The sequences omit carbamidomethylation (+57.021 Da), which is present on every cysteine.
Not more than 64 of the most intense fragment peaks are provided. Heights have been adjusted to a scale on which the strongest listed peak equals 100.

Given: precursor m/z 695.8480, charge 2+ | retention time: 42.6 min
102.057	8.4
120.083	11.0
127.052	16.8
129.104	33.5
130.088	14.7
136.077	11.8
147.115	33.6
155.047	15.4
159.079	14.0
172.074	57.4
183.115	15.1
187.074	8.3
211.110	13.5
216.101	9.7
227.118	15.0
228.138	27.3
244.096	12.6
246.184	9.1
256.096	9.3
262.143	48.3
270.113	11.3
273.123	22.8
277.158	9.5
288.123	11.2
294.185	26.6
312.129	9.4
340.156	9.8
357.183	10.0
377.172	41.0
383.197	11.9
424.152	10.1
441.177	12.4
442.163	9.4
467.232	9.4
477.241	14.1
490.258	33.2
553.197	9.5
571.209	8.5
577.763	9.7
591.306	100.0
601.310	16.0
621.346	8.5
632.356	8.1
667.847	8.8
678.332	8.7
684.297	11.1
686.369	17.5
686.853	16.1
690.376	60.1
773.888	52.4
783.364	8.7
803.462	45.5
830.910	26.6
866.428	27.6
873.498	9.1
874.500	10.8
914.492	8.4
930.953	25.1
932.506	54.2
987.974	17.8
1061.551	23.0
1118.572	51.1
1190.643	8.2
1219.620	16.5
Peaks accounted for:
102.06 → imm. E
129.10 → y1-H2O
130.09 → y1-NH3
147.12 → y1
155.05 → b2-NH3
159.08 → internal-TG
172.07 → b2
187.07 → internal-GE
216.10 → internal-NT
256.10 → b3-NH3
262.14 → y2
270.11 → internal-TGE-H2O
273.12 → b3
288.12 → internal-TGE
377.17 → y3
441.18 → b5-H2O
442.16 → b5-NH3
490.26 → y4
571.21 → b6-NH3
591.31 → y5
601.31 → y11-H2O 2+
684.30 → b7-NH3
690.38 → y6
783.36 → b8-NH3
803.46 → y7
914.49 → y8-H2O
932.51 → y8
1061.55 → y9
1118.57 → y10
1219.62 → y11
Best candidate: GNTGEELVTLDDK [0.99]
Mods: none; Chemical formula: C57H95N15O25; Calculated mass: 1389.6624 Da; Intensity explained: 61%; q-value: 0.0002; Measured neutral mass: 1389.681 Da

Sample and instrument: Experimental condition: material: bacterial cells; medium: meat simulation medium; time: exponential growth phase. The peptides come from proteins digested with trypsin. Instrument: Q Exactive HF-X; fragmentation: HCD.